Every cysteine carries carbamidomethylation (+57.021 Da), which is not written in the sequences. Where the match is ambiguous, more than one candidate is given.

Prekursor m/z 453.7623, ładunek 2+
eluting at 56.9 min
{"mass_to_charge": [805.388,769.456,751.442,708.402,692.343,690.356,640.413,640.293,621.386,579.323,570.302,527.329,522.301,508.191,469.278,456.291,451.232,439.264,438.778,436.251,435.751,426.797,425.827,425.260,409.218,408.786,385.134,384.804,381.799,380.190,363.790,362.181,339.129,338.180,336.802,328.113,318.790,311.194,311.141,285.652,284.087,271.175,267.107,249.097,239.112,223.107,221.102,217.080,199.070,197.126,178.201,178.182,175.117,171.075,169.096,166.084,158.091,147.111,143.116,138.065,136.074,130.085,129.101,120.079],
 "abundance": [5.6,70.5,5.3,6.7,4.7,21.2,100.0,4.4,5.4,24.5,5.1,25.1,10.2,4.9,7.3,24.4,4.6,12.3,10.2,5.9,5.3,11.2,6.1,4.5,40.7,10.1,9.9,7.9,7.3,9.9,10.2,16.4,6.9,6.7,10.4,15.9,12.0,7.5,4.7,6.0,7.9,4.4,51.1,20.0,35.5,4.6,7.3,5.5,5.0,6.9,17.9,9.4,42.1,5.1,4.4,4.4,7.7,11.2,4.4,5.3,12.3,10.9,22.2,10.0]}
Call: HELAPALR
Estimated probability: 99%
Modified residues: none; Monoisotopic mass: 905.5083 Da; Bonds covered: 5 of 7; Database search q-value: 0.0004; Protein match: FH1/FH2 domain-containing protein 1 (FHOD1, Q9Y613); Location: 919-926; Measured neutral mass: 905.510 Da; Order not fixed by the main ion series: P5-L7
Explained peaks:
| m/z | ion |
|---|---|
| 175.117 | y(1) |
| 456.291 | y(4) |
| 527.329 | y(5) |
| 640.413 | y(6) |
| 769.456 | y(7) |
| 267.107 | b(2) |
| 380.190 | b(3) |
| 451.232 | b(4) |
| 158.091 | y(1)-NH3 |
| 271.175 | y(2)-NH3 |
| 439.264 | y(4)-NH3 |
| 751.442 | y(7)-H2O |
| 249.097 | b(2)-H2O |
| 362.181 | b(3)-H2O |
| 239.112 | a(2) |
| 169.096 | int. AP |

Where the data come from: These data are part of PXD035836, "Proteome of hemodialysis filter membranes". Taxon: Homo sapiens. Sample details: material: hemodialysis membrane eluate; clinical group: end stage renal disease; treatment: hemodialysis; extract: chaotropic buffer elution; method: Orbitrap Fusion Lumos. Cleaved with trypsin. The data were collected using HCD fragmentation.